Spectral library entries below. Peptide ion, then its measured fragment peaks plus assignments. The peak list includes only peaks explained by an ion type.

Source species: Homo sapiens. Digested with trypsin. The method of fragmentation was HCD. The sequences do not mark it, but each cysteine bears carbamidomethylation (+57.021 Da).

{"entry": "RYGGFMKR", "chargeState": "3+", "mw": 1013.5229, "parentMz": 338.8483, "mass_to_charge": [112.087, 120.081, 136.076, 157.108, 158.092, 175.119, 217.630, 260.142, 285.203, 286.187, 291.164, 303.213, 320.172, 333.174, 348.186, 377.193, 406.220, 417.231, 429.718, 434.213, 434.256, 553.287, 564.257, 581.279, 638.342, 695.363], "height": [6, 100, 43, 4, 4, 66, 9, 3, 4, 6, 7, 59, 9, 5, 4, 21, 25, 6, 4, 94, 47, 38, 4, 38, 3, 6], "annotation": ["imm R-NH3", "imm F", "imm Y", "y_1-H2O", "y_1-NH3", "y_1", "y_3 2+", "internal-MK", "y_2-H2O", "y_2-NH3", "y_4 2+", "y_2", "b_2", "prec-NH3 3+", "y_6 2+", "b_3", "a_4", "y_3-NH3", "y_7 2+", "b_4", "y_3", "a_5", "b_5-NH3", "b_5", "y_5", "y_6"]}
Conf.: secure